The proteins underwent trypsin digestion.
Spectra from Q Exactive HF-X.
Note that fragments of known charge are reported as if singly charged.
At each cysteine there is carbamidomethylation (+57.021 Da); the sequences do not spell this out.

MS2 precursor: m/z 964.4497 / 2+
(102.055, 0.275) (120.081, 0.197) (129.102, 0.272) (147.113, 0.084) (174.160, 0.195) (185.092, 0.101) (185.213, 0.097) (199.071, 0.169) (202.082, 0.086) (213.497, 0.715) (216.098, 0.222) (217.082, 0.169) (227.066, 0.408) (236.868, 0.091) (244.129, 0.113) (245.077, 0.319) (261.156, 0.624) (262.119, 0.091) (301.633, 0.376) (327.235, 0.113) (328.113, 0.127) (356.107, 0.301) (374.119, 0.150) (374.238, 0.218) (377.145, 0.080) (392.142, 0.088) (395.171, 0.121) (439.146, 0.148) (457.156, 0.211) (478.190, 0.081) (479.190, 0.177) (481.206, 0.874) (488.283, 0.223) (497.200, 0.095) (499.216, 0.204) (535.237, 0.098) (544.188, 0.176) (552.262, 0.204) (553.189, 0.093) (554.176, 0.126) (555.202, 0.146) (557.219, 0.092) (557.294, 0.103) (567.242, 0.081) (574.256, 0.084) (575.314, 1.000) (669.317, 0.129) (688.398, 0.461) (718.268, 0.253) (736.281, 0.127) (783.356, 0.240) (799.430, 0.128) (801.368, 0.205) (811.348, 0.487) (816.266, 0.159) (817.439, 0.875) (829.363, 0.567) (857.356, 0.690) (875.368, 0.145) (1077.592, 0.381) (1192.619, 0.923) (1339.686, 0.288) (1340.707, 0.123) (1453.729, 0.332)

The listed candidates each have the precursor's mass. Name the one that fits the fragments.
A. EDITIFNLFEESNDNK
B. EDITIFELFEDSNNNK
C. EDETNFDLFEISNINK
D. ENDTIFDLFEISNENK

It is C, EDETNFDLFEISNINK. Series b and y, matched ions: 3 for A, 3 for B, 14 for C and 2 for D.

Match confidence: 0.99
Peak assignments: 102.06 a1, 120.08 imm F, 129.10 y1-H2O, 147.11 y1, 202.08 internal-SN, 216.10 internal-TN, 217.08 a2, 227.07 b2-H2O, 244.13 y2-NH3, 245.08 b2, 261.16 y2, 262.12 internal-NF, 356.11 b3-H2O, 374.12 b3, 374.24 y3, 377.15 internal-NFD, 457.16 b4-H2O, 478.19 internal-TNFD, 488.28 y4, 575.31 y5, 688.40 y6, 718.27 b6-H2O, 736.28 b6, 799.43 y7-H2O, 817.44 y7, 1077.59 y9, 1192.62 y10, 1339.69 y11, 1453.73 y12